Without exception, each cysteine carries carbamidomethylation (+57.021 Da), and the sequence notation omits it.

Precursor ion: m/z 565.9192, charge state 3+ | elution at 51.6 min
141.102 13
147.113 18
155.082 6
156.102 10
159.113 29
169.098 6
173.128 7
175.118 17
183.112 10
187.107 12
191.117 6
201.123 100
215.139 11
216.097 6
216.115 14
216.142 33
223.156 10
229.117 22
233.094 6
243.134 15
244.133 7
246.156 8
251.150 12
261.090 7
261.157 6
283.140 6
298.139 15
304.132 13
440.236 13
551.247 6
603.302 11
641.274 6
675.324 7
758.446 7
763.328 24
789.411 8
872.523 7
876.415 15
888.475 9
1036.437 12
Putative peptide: DISVGGMCICYGHAR (0.99)
Chemical formula: C69H110N22O22S3
Calculated monoisotopic mass: 1694.7327 Da
Precursor mass error: +1.8 ppm
Matched intensity: 53%
Bonds covered: 9 of 14
Organism: Bos taurus
Precursor neutral mass: 1694.736 Da
Identified fragments:
175.118 → y1
246.156 → y2
440.236 → y4
603.302 → y5
763.328 → y6
876.415 → y7
1036.437 → y8
641.274 → y11^2+
229.117 → b2
298.139 → b3-H2O
201.123 → a2
159.113 → internal SV-CO
169.098 → internal SV-H2O
187.107 → internal SV

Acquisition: This one is from Bos taurus. The study asks how an enhanced plane of nutrition in early life affects the anterior pituitary proteome of heifer calves. Calves were fed a high or moderate plane of nutrition from 3 to 21 weeks of age. Anterior pituitary tissue was then harvested for label-free proteomics. Sample details: material: anterior pituitary; time: 21 weeks of age. The peptides result from digestion with trypsin. Run on Q Exactive HF, fragmented with HCD.